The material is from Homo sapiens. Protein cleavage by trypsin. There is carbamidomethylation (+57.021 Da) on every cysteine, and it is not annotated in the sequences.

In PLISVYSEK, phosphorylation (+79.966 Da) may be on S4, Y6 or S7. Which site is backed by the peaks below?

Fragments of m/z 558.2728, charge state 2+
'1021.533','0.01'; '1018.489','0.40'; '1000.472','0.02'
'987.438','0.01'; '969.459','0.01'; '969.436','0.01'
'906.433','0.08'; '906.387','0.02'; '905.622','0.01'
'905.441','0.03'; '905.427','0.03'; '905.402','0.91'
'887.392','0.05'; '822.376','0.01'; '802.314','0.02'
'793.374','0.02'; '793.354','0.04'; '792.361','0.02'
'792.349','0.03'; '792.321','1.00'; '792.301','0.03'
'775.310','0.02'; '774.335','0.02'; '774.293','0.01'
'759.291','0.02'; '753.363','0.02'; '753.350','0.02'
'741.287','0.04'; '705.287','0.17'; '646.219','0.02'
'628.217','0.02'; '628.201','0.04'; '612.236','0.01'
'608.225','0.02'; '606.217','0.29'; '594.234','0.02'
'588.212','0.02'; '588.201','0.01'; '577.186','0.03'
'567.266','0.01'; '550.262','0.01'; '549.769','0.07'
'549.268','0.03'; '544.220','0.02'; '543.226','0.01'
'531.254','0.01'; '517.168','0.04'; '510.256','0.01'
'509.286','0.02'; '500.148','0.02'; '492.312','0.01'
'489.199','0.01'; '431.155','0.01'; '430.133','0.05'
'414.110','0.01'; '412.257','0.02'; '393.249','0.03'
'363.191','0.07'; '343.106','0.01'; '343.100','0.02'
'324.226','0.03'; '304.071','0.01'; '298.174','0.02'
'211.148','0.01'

The modification is on Y6: PLISVY[+79.9663]SEK. Y6 fits y3 at 363.191 and b6 at 753.363; the alternative, S7, fails to. Placement on Y6 fits y4 at 606.217 and y5 at 705.287; placement on S4 does not.

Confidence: 0.99
Ions assigned:
y3: 363.191
y4: 606.217
y5: 705.287
y6: 792.321
y7: 905.402
y8: 1018.489
b2: 211.148
b3: 324.226
b6: 753.363
b8: 969.436
y4-H2O: 588.201
y7-H2O: 887.392
y8-H2O: 1000.472
b4-H2O: 393.249
b5-H2O: 492.312
b7-H2O: 822.376
precursor-H3PO4 2+: 509.286
precursor-H2O 2+: 549.268
precursor-NH3 2+: 549.769
internal-VY[+79.9663]: 343.106
internal-SVY[+79.9663]S: 517.168
internal-ISVY[+79.9663]: 543.226